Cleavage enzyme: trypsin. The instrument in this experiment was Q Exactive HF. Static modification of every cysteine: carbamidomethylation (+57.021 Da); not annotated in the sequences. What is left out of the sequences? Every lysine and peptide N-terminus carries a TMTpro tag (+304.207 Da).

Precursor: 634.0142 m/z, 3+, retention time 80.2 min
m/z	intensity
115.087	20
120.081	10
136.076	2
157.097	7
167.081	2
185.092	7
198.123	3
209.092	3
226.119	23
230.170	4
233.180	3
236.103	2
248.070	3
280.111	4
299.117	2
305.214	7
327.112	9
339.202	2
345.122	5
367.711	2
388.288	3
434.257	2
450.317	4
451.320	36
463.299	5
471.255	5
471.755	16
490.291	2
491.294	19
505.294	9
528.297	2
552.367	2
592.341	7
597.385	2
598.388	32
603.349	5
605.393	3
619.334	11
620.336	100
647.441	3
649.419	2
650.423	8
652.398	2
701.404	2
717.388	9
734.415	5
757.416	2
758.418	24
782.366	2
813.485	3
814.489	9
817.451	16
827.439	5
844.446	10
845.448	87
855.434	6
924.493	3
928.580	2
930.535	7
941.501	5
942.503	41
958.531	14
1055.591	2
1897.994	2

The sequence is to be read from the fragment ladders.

The precursor ion (m/z 634.0142, charge 3+) has a neutral mass of 1899.021 Da.

In the y series, reading runs from the C-terminus and begins at water plus a proton (19.018):
y1 451.320: +432.302 = K(+304.21)
y2 598.388: +147.068 = F
y3 758.418: +160.030 = C(+57.02)
y5 942.503: +184.085 = a gap that may be P + S (this step gives no order)
The last y ion falls 957.53 short of MH+, which corresponds to a gap that this step does not resolve

b ladder (N-terminus first), start = proton (1.007):
b1 491.294: +490.287 = W with the terminal +304.21
b2 620.336: +129.042 = E
b3 717.388: +97.052 = P
b4 845.448: +128.060 = Q
b5 958.531: +113.083 = L/I
b6 1055.591: +97.060 = P

From b 1055.591, y 758.418 and the neutral mass: 87.03 = S

The spectrum is assigned to WEPQLPSCFK, calculated mass 1899.021 Da. The steps do not tell L from I, so the letters chosen there are not shown by the ladders.

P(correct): 99%
What each peak is: F immonium (120.081); internal PS-28 (157.097); internal PS-18 (167.081); internal PS (185.092); internal PQ-28 (198.123); internal PQ (226.119); internal SC (248.070); cleaved tag (305.214); internal PSC-18 (327.112); internal PQL (339.202); internal PSC (345.122); y1 (451.320); a1 (463.299); y5(2+) (471.755); b1 (491.294); y6(2+) (528.297); a2 (592.341); y2 (598.388); b2 (620.336); b3 (717.388); y3 (758.418); a4 (817.451); b4-18 (827.439); b4 (845.448); y5-18 (924.493); a5 (930.535); b5-17 (941.501); y5 (942.503); b5 (958.531); b6 (1055.591)